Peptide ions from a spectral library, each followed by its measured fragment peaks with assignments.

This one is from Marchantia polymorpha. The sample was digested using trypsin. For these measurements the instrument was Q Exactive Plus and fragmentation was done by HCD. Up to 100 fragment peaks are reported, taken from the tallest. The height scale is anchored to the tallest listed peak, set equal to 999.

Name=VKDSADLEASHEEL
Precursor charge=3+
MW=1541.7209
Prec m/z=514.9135
102.055[689] imm. E
110.072[287] imm. H
120.081[54]
129.102[884]
130.049[63]
132.102[489] y1+
136.076[191]
141.102[52]
143.118[144]
144.076[76]
147.112[62]
155.081[51]
171.113[52]
172.071[439]
175.118[198]
186.086[127]
197.127[71]
199.180[74]
201.123[163]
214.154[54]
215.139[125]
225.098[195]
226.118[68]
228.170[154] b2+
229.118[83]
243.132[141] y2-H2O+
244.165[87]
256.092[70] DSA-H2O internal
267.108[145]
268.129[63]
272.123[56]
274.102[59] DSA internal
278.124[88] ASH-H2O internal
285.155[340]
288.202[72]
296.135[206] ASH internal
308.650[140] b6++
322.188[108]
342.189[77]
342.684[52]
343.197[121] b3+
351.196[75]
354.139[135] SHE internal
365.191[56] b7++
368.193[119]
369.176[77]
378.142[53] HEE-H2O internal
386.203[69]
389.126[108] DSAD internal
396.149[93] HEE internal
397.181[59]
407.160[123]
413.193[60]
422.201[124]
425.177[412] EASH internal
431.235[149]
433.218[51]
473.209[76]
473.272[52] a5+
482.214[88]
483.182[141] SHEE internal
490.729[220]
499.735[159]
501.265[89] b5+
502.211[55]
505.739[81]
517.225[211]
526.223[87]
527.248[235] y4+
530.304[473]
536.207[211]
545.219[78]
554.218[477]
577.275[64] b11++
592.268[58]
596.264[55] y5-H2O+
598.284[105] b6-H2O+
614.275[209] y5+
616.292[999] b6+
630.305[93]
641.794[100] b12++
643.387[307]
656.786[82]
665.251[181]
667.304[165] y6-H2O+
683.257[145]
685.312[533] y6+
701.382[51] a7+
706.318[152] b13++
711.362[66] b7-H2O+
722.345[61]
729.376[345] b7+
744.435[972]
745.449[161]
784.441[57]
796.343[358] y7-H2O+
814.355[299] y7+
857.523[62]
858.358[105]
1184.465[90]
//
Estimated probability: 0.99

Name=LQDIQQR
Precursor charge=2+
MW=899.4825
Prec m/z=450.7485
100.076[43]
101.071[109] imm. Q
102.055[141]
104.071[72]
110.071[51]
112.087[57] imm. R-NH3
115.087[44]
116.070[62]
116.081[54]
120.081[209]
122.081[57]
128.071[37]
129.066[45]
129.102[552]
130.086[99]
131.118[339]
136.076[121]
139.086[54]
141.102[55]
143.118[38]
145.096[35]
147.113[215]
152.070[61]
155.081[142]
157.097[105]
158.092[103] y1-NH3+
159.076[46]
159.100[53]
169.097[120]
171.112[51]
173.092[177]
175.119[500] y1+
183.076[86]
183.113[291]
185.165[105]
186.123[53]
187.107[55]
197.091[53]
199.107[38]
200.138[69]
201.085[53]
201.123[333]
208.096[55]
210.124[43]
211.108[99]
213.086[38]
213.159[65]
225.122[115] b2-NH3+
226.117[45]
227.102[43]
228.133[60]
229.117[89]
234.144[154]
240.134[48]
242.150[212] b2+
244.092[62]
246.155[74]
249.159[35]
259.107[41]
272.171[38]
280.127[47]
303.176[81] y2+
305.160[155]
312.153[35]
317.192[78]
340.148[48] b3-NH3+
344.210[40]
355.160[47]
357.175[95] b3+
369.222[73]
371.241[102]
377.184[46]
385.201[231] y6-H2O++
414.208[59] y3-NH3+
415.208[66]
431.235[289] y3+
432.183[46]
433.223[129]
442.738[51]
446.225[136]
456.248[36]
488.257[340]
539.287[53]
542.267[52]
544.326[202] y4+
558.286[62]
574.323[61]
595.313[59]
597.336[113]
598.329[56] b5+
599.322[57]
601.320[67]
617.332[36]
642.318[48] y5-NH3+
659.238[45]
659.347[999] y5+
753.366[36]
770.379[216] y6-NH3+
773.405[47]
787.400[178] y6+
//
Estimated probability: 0.99

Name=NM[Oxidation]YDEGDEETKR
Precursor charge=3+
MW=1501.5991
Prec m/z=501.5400
101.071[50]
102.055[186] imm. E
113.071[31]
128.071[28]
129.066[47]
129.102[248]
130.086[66]
136.075[269] imm. Y
141.066[39]
147.112[145]
153.066[69]
155.081[40]
157.097[34]
157.133[31]
169.061[40]
170.092[132]
173.056[33]
173.092[44]
175.119[353] y1+
181.060[241]
182.068[75]
185.129[34]
187.071[38]
189.087[34]
198.087[99] b2-CH4SO+
199.071[29]
201.123[32]
202.635[83] y3++
215.139[30]
217.081[119]
218.149[33]
228.135[29]
240.098[43]
241.080[36]
242.150[51]
244.166[60]
245.056[39] b2-NH3+
245.078[75]
251.103[55]
257.092[38]
257.124[37]
257.160[38]
258.107[31]
258.147[82] y4-H2O++
262.085[186] b2+
272.171[999]
274.186[204]
279.096[110]
284.088[39]
299.102[36]
303.214[49] y2+
311.135[67]
315.168[43]
321.090[54]
322.671[180] y5-H2O++
327.097[45]
331.676[129] y5++
337.188[30]
355.160[40]
355.196[34]
361.151[37] b3-CH4SO+
389.191[33] y6++
401.212[115]
404.211[32]
404.260[156] y3+
417.699[192] y7++
442.192[55]
449.179[39]
454.853[268]
460.531[69]
462.853[95]
464.195[30]
468.196[46]
468.856[312]
473.217[215] y8-H2O++
474.531[141]
480.206[39] precursor-CH4SO+++
482.221[209] y8++
484.127[31]
484.189[34]
484.253[118]
485.275[29]
490.191[48]
511.298[178]
529.275[42]
530.724[35] y9-H2O++
531.225[40] y9-NH3++
533.303[130] y4+
539.735[373] y9++
595.285[32]
612.761[29] y10-NH3++
621.266[257] y10++
622.279[29]
644.332[32] y5-H2O+
662.347[97] y5+
777.375[44] y6+
834.390[135] y7+
945.424[42] y8-H2O+
963.434[90] y8+
1078.466[95] y9+
//
Estimated probability: 0.99

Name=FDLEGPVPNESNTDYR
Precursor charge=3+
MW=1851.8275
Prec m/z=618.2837
101.071[46]
102.055[113] imm. E
115.086[41]
120.081[758] imm. F
127.086[46]
129.102[117]
130.086[56]
136.075[103] imm. Y
147.112[102]
155.081[144]
167.081[61]
169.133[167]
175.119[184] y1+
180.101[41]
183.112[137]
183.148[45]
184.108[52]
191.117[42]
197.128[80]
199.180[112]
201.123[506]
211.107[77]
212.102[331]
215.139[53]
217.096[57]
219.149[254]
226.154[59]
227.175[75]
229.117[226]
234.143[44]
235.107[100] a2+
243.134[99]
244.092[46]
245.128[38]
247.144[137]
254.149[126] GPV internal
261.126[46]
262.084[45]
263.102[188] b2+
266.112[51]
277.118[80]
282.144[306] LEG-H2O internal
290.150[40]
300.154[223] LEG internal
313.150[44]
324.117[40]
325.185[122]
337.186[104]
338.181[753] y2+
341.144[173] PNE internal
353.181[287]
355.194[45]
360.189[165]
365.181[56]
371.192[132]
376.186[152] b3+
383.192[40] EGPV internal
415.178[62] DLEG internal
419.191[86]
433.725[76]
453.208[85] y3+
459.222[77]
465.255[71]
465.755[197]
474.199[73]
516.245[43]
539.223[39]
539.728[99] y9-NH3++
548.237[355] y9++
551.276[61]
554.252[94] y4+
562.246[100] b5+
573.265[101]
622.315[68]
659.300[39] b6+
668.297[200] y5+
719.370[999]
738.303[41] y6-NH3+
755.329[317] y6+
758.274[42]
758.377[50] b7+
761.405[108]
775.477[42]
803.385[132]
846.512[43]
860.466[96]
866.445[260]
867.432[58]
884.367[182] y7+
902.442[53]
929.491[38]
930.502[126]
937.474[126]
974.571[53]
981.384[60] y8-NH3+
989.510[81]
998.416[235] y8+
1008.513[270]
1078.435[98] y9-NH3+
1095.468[295] y9+
//
Estimated probability: 0.99

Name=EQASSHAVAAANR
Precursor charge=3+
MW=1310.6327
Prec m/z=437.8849
100.076[37]
101.071[39] imm. Q
101.108[41]
102.055[260] a1+
110.072[414] imm. H
112.087[61] imm. R-NH3
115.087[61] AA-CO internal
129.066[875]
129.102[431]
130.086[51]
131.081[79] AS-CO internal
136.075[116]
143.081[84] AA internal
143.118[48]
147.077[126]
147.113[89]
155.081[38]
157.097[98]
158.092[59] y1-NH3+
159.076[54] AS internal
167.082[65]
172.071[46]
173.129[153]
175.119[290] y1+
183.112[70]
185.092[94]
195.076[184]
197.104[45] SH-CO internal
201.123[71]
209.103[130] HA internal
211.109[56]
212.103[305]
221.128[43]
222.088[51]
223.071[94]
225.098[159] SH internal
228.098[38]
240.098[987] b2-H2O+
240.134[42]
255.109[57]
258.108[78] b2+
264.107[39]
266.113[62]
272.134[84] y2-NH3+
282.630[43]
289.161[118] y2+
294.113[108]
296.135[92] SHA internal
303.120[62]
311.136[217] b3-H2O+
312.129[170] SSH internal
325.150[198]
343.172[65] y3-NH3+
346.183[83]
353.143[44]
355.172[115]
360.198[291] y3+
364.697[73]
365.157[65]
367.207[85]
374.178[76]
383.168[227] ASSH internal
394.218[83]
401.188[73]
405.171[42]
405.223[541] y8++
414.208[44] y4-NH3+
426.209[78]
428.733[72]
431.236[530] y4+
439.733[51] y9-H2O++
448.737[244] y9++
454.197[129]
476.245[44]
487.261[138]
492.254[327] y10++
494.197[41]
502.273[999] y5+
518.770[128] y11-H2O++
525.278[74]
527.773[607] y11++
528.769[37]
544.319[54]
553.270[73]
565.235[52]
583.292[193] y12-NH3++
584.308[47]
601.342[632] y6+
603.317[91]
605.233[65]
622.255[72] b6-H2O+
672.268[48]
672.378[788] y7+
676.265[98]
690.376[62]
693.292[105] b7-H2O+
699.215[37]
775.337[43]
792.360[42] b8-H2O+
809.431[51] y8+
//
Estimated probability: 0.99

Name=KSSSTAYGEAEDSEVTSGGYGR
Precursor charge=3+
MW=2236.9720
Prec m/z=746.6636
102.055[185] imm. E
129.102[161]
136.075[134] imm. Y
147.113[22]
158.092[24] y1-NH3+
171.076[23] ST-H2O internal
173.092[24] TA internal
173.129[23] VT-CO internal
175.119[60] y1+
185.055[20] DS-H2O internal
186.087[30]
186.123[85]
187.071[56] GE internal
189.087[42] ST internal
199.070[70] SE-H2O internal
201.086[95] EA internal
201.122[67] VT internal
203.066[28] DS internal
214.118[109]
217.081[99] SE internal
227.067[21] ED-H2O internal
232.139[66] y2+
245.077[36] ED internal
258.108[53] GEA internal
313.186[24]
314.097[81] EDS-H2O internal
316.114[63] AED internal
318.146[26]
332.108[49] EDS internal
348.186[23]
350.133[29] YGE internal
385.133[22]
390.195[24] b4+
395.202[31] y3+
403.146[22] AEDS internal
421.168[25] AYGE internal
452.224[112] y4+
455.221[27]
456.211[30] b9++
491.240[40] b5+
491.727[28] b10++
492.222[23] y5-NH3+
502.172[34]
509.245[363] y5+
544.272[27] b6-H2O+
556.244[38] b11++
562.282[127] b6+
574.278[43]
596.277[590] y6+
613.761[58] b12++
627.341[22]
648.267[34] b13-H2O++
653.298[37]
657.275[70] b13++
676.342[30]
679.313[46] y7-H2O+
680.303[25] y7-NH3+
682.402[23]
694.781[20]
697.324[999] y7+
699.318[42]
703.331[30]
703.781[22]
706.347[32]
707.333[46] b7-H2O+
712.792[40] b14-H2O++
721.796[25] b14++
725.345[193] b7+
729.425[29]
741.704[40]
782.363[47] b8+
796.392[404] y8+
807.399[70]
821.856[32] b16++
853.429[21]
900.437[61]
907.427[28] y9-H2O+
911.404[211] b9+
925.434[118] y9+
964.474[81]
982.449[135] b10+
983.432[53]
1004.521[59]
1005.506[34]
1012.459[118] y10+
1014.005[45]
1014.491[26]
1111.486[85] b11+
1113.479[21]
1127.493[114] y11+
1208.506[24] b12-H2O+
1226.515[97] b12+
1256.525[35] y12+
1295.520[51] b13-H2O+
1313.536[41] b13+
1354.646[22]
1424.561[37] b14-H2O+
1442.591[154] b14+
1444.541[25]
1896.919[27]
//
Estimated probability: 0.99